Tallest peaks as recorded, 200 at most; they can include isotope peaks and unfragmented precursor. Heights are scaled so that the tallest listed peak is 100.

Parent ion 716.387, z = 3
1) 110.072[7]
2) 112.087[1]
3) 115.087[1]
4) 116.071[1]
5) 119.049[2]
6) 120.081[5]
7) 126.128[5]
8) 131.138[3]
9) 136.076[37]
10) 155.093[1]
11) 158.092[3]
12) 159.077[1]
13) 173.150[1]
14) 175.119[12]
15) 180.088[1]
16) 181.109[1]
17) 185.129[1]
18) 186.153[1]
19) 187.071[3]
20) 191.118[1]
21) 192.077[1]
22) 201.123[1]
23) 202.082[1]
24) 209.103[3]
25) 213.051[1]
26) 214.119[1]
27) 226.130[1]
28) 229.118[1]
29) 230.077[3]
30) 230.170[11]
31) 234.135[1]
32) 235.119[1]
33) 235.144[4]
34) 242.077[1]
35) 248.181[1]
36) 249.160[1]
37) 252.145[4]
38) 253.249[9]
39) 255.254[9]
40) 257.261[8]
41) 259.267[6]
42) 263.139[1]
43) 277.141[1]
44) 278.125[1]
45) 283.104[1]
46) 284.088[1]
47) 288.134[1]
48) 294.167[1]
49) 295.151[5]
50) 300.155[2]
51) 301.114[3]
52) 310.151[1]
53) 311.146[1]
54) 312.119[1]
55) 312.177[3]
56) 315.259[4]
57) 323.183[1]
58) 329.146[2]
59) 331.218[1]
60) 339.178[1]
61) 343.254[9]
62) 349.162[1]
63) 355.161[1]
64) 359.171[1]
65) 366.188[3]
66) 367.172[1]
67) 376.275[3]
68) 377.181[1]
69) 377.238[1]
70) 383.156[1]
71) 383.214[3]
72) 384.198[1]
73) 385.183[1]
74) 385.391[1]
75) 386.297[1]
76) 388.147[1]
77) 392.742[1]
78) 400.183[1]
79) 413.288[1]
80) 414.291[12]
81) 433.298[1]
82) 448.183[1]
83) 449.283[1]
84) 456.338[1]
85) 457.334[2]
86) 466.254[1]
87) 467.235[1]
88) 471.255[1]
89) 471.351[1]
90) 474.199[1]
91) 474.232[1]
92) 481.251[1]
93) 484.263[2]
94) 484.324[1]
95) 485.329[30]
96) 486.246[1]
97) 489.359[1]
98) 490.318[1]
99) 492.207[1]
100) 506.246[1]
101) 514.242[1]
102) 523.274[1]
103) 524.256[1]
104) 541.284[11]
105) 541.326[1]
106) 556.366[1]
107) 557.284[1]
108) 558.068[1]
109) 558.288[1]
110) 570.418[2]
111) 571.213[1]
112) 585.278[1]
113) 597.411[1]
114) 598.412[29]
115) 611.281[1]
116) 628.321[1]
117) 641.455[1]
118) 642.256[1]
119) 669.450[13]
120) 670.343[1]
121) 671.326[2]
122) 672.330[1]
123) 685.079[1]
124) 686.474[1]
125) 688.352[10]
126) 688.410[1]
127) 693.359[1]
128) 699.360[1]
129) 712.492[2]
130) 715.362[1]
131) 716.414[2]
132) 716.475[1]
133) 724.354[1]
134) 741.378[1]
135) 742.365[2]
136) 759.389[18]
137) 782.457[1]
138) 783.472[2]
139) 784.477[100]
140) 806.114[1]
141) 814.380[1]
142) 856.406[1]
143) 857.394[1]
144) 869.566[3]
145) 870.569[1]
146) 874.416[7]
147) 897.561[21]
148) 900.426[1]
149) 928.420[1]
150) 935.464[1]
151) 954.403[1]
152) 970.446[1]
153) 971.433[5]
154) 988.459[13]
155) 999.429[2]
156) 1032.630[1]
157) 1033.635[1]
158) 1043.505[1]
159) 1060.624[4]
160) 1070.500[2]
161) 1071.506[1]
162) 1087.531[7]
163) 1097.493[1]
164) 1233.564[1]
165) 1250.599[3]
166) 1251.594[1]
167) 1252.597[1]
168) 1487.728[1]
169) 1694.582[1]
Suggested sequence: (tmt)-LAALADLYVNDAFGTAHR
Est. probability: 99%
Mods: a TMT 6/10/11-plex tag on the N-terminus | Calculated monoisotopic mass: 2146.1374 Da | Cleavages seen: 17 of 17 | Source protein: Phosphoglycerate kinase (KIW84_010283, A0A9D5B9J8)
Identified fragments: 110.07: imm H; 112.09: imm R-NH3; 120.08: imm F; 126.13: reporter ion; 131.14: reporter ion; 136.08: imm Y; 158.09: y1-NH3; 159.08: internal GT; 175.12: y1; 181.11: internal AH-CO; 185.13: internal AL; 187.07: internal AD; 201.12: internal DL-CO; 202.08: internal ND-CO; 209.10: internal AH; 214.12: internal VN; 229.12: internal DL; 230.08: internal ND; 230.17: tag ion; 235.14: internal YV-CO; 263.14: internal YV; 294.17: y2-H2O; 295.15: y2-NH3; 300.16: internal LAD; 301.11: internal NDA; 310.15: internal TAH; 312.18: y2; 315.26: a1; 329.15: internal VND; 343.25: b1; 366.19: y3-NH3; 367.17: internal GTAH; 377.18: internal YVN; 383.21: y3; 386.30: a2; 400.18: internal VNDA; 414.29: b2; 448.18: internal NDAF; 457.33: a3; 466.25: y4-H2O; 467.24: y4-NH3; 484.26: y4; 485.33: b3; 492.21: internal YVND; 523.27: y5-H2O; 524.26: y5-NH3; 541.28: y5; 570.42: a4; 598.41: b4; 641.46: a5; 669.45: b5; 670.34: y6-H2O; 671.33: y6-NH3; 672.33: y6-NH3 isotope; 688.35: y6; 741.38: y7-H2O; 742.37: y7-NH3; 759.39: y7; 784.48: b6; 856.41: y8-H2O; 857.39: y8-NH3; 869.57: a7; 870.57: a7 isotope; 874.42: y8; 897.56: b7; 970.45: y9-H2O; 971.43: y9-NH3; 988.46: y9; 1032.63: a8; 1033.64: a8 isotope; 1060.62: b8; 1070.50: y10-NH3; 1071.51: y10-NH3 isotope; 1087.53: y10; 1233.56: y11-NH3; 1250.60: y11; 1251.59: y11 isotope; 1252.60: y11 2nd isotope

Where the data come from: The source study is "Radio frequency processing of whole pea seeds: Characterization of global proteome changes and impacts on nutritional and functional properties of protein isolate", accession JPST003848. The sample is from Lathyrus oleraceus subsp. oleraceus. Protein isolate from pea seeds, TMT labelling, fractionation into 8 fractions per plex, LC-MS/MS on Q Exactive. Experimental condition: material: seed protein isolate. Proteins were cut into peptides with trypsin. The mass spectrometer was Q Exactive.